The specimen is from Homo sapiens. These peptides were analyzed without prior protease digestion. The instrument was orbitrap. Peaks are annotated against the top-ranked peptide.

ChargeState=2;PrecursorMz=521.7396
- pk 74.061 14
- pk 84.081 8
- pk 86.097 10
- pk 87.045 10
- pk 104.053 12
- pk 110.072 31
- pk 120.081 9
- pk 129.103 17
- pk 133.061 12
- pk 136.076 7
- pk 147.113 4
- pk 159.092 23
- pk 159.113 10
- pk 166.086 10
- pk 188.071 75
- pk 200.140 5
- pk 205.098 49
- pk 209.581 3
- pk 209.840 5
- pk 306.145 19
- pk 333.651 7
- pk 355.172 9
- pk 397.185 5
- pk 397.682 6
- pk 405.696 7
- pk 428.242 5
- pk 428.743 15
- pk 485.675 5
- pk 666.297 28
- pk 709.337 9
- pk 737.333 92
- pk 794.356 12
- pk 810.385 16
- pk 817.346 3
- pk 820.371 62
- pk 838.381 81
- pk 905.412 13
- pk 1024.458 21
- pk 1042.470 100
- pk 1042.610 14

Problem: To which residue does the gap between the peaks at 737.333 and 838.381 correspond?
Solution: A residue mass of 101.048, that of threonine (T), matches the observed gap of 101.048.

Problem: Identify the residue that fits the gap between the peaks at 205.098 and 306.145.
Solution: They sit 101.047 apart, and that matches threonine (T) (residue mass 101.048).

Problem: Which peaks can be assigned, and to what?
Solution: 205.098 -> y1 +W, 306.145 -> y2 +T, 905.412 -> y8, 666.297 -> b6, 333.651 -> b6^2, 737.333 -> b7 +A, 838.381 -> b8 +T, 820.371 -> b8-H2O, 709.337 -> a7, 810.385 -> a8, 1042.470 -> parent, 74.061 -> Imm-T, 110.072 -> Imm-H, 159.092 -> Imm-W

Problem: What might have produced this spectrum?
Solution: HERGGEATW
Posterior probability: 0.99

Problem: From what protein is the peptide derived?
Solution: Golgi reassembly-stacking protein 1 (GORASP1, Q9BQQ3), residues 353 to 361.

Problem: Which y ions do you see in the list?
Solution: y1, y2 and y8.

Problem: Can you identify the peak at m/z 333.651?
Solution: The ion at m/z 333.651 is b6^2, corresponding to the first 6 residues (HERGGE), charge 2+.